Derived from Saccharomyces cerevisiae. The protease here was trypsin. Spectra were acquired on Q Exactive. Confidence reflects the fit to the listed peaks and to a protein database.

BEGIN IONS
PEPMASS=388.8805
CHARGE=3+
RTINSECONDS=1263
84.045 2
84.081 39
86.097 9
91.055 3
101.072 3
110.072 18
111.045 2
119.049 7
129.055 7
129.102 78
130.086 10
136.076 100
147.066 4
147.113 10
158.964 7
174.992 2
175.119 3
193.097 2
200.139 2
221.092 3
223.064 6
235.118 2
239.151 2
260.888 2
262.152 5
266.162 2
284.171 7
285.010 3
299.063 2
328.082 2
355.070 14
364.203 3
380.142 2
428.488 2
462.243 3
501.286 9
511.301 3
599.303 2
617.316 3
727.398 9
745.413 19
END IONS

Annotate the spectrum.
y1 +K 147.113; y2 +H 284.171; y4 +NI 511.301; y6 +PH 745.413; y9++ +GAK 501.286; b2 +YG 221.092; y1-H2O 129.102; y1-NH3 130.086; y2-H2O 266.162; a2 193.097; internal-AK 200.139; internal-PH 235.118; internal-PHNI 462.243; internal-PHNIH 599.303; Imm-K-NH3 84.081; Imm-L/I 86.097; Imm-H 110.072; Imm-Y 136.076

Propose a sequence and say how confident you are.
YGAKPHNIHK
Posterior probability: 99%

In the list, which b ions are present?
b2.

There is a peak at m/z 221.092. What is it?
Peak at m/z 221.092, assigned b2: the first 2 residues (YG), charge 1+.